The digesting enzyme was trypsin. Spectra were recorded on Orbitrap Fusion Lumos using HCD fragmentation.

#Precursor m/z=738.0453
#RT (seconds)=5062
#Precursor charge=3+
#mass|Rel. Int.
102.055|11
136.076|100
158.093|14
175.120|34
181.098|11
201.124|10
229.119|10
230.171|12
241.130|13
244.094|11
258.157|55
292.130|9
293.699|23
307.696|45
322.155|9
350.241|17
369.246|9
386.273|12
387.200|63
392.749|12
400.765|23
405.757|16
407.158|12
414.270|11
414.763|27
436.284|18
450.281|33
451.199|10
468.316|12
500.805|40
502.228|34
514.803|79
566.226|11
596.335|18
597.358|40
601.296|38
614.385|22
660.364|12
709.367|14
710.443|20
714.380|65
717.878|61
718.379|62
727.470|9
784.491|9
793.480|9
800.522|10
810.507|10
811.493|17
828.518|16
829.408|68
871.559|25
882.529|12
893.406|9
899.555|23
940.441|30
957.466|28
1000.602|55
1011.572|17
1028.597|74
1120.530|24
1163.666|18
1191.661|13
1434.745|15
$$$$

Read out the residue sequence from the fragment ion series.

The precursor at m/z 738.0453, charge 3+, has a neutral mass of 2211.114 Da.

y ladder, starting at 19.018 for water plus a proton, read from the C-terminus:
y1 175.120: +156.102 = R
y2 322.155: +147.035 = M(+15.99)
y3 451.199: +129.044 = E
y4 566.226: +115.027 = D
y 893.406: +327.180 = an unassigned stretch
Delta (MH+ - last y): 1318.72 = an unassigned stretch

b ions, from the N-terminus, starting at a proton (1.007):
b1 386.273: +385.266 = R with the terminal +229.16
b3 614.385: +228.112 = a gap that may be D + L/I, or E + V, or M + P (this step gives no order)
b4 727.470: +113.085 = L/I
b5 828.518: +101.048 = T
b6 899.555: +71.037 = A
b7 1028.597: +129.042 = E
b8 1191.661: +163.064 = Y
b10 1434.745: +243.084 = a gap that may be D + Q, or E + N, or G + W (this step gives no order)

Across the two ladders, b 1191.661 to the complement of y 893.406: 128.06 = Q
Across the two ladders, b 1434.745 to the complement of y 893.406: 115.02 = D
Across the two ladders, b 1434.745 to the complement of y 566.226: 212.16 = a gap that may be L/I + V (this step gives no order)

Reading, N- to C-terminus: (tmt)-R(228.112 Da)LTAEYQD(212.16 Da)DEM(ox)R (unresolved stretches are given as masses). Leu and Ile weigh the same, so both are written L.

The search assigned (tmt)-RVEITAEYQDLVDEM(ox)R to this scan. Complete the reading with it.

Gap 228.112 -> VE (228.111)
Gap 212.16 -> LV (212.152)
Its calculated mass is 2211.104 Da, and the precursor gives 2211.114.

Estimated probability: 99%
Peaks accounted for: imm(E) 102.055 | imm(Y) 136.076 | y1-NH3 158.093 | y1 175.120 | internal-VE-CO 201.124 | internal-VE 229.119 | intact tag 230.171 | internal-QD 244.094 | y2-CH4SO 258.157 | internal-YQ 292.130 | b3++ 307.696 | y2 322.155 | b1 386.273 | y3-CH4SO 387.200 | b5-H2O++ 405.757 | internal-YQD 407.158 | b5++ 414.763 | b6++ 450.281 | y3 451.199 | b2-NH3 468.316 | y8-H2O++ 502.228 | b7++ 514.803 | y4 566.226 | b8++ 596.335 | b3-NH3 597.358 | y5-CH4SO 601.296 | b3 614.385 | b9++ 660.364 | b10-NH3++ 709.367 | b4-NH3 710.443 | y6-CH4SO 714.380 | b10++ 717.878 | b10++ 13C 718.379 | b4 727.470 | a5 800.522 | b5-H2O 810.507 | b5-NH3 811.493 | b5 828.518 | y7-CH4SO 829.408 | a6 871.559 | b6-NH3 882.529 | y7 893.406 | b6 899.555 | y8-CH4SO 957.466 | a7 1000.602 | b7-NH3 1011.572 | b7 1028.597 | y9-CH4SO 1120.530 | a8 1163.666 | b8 1191.661 | b10 1434.745